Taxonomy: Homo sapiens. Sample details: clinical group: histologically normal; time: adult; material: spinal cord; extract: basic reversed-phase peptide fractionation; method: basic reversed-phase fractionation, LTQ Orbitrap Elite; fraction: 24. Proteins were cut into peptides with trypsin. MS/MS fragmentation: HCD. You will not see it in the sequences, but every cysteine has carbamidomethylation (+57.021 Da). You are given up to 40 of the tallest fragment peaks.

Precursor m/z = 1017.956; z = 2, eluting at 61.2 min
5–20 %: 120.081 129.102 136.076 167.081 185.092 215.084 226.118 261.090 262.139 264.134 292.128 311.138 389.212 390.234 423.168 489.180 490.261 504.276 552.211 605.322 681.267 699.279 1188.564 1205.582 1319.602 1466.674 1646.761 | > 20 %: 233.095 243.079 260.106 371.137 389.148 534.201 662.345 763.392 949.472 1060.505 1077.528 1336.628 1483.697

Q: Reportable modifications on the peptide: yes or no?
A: Nope.

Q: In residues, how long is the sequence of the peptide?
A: Residue count: 16.

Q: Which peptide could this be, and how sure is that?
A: EMQYFMQQWTGTNKDK - 0.99

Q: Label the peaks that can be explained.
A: 120.081 is imm. F, 129.102 is y1-H2O, 136.076 is imm. Y, 233.095 is a2, 243.079 is b2-H2O, 260.106 is internal MQ, 261.090 is b2, 262.139 is y2, 264.134 is internal QY-CO, 292.128 is internal QY, 311.138 is internal YF, 371.137 is b3-H2O, 389.148 is b3, 390.234 is y3, 423.168 is internal MQY, 504.276 is y4, 534.201 is b4-H2O, 552.211 is b4, 605.322 is y5, 662.345 is y6, 681.267 is b5-H2O, 699.279 is b5, 763.392 is y7, 949.472 is y8, 1060.505 is y9-NH3, 1077.528 is y9, 1188.564 is y10-NH3, 1205.582 is y10, 1319.602 is y11-NH3, 1336.628 is y11, 1466.674 is y12-NH3, 1483.697 is y12, 1646.761 is y13

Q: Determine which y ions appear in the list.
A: y2, y3, y4, y5, y6, y7, y8, y9, y10, y11, y12 and y13.

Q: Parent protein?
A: Microtubule-associated protein 1B (MAP1B, P46821), residues 433 to 448.

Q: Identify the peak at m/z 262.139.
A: The identity of the m/z 262.139 peak is y2: the last 2 residues (DK), charge 1+.

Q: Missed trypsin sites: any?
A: Missed cleavage count: 1; located after K14.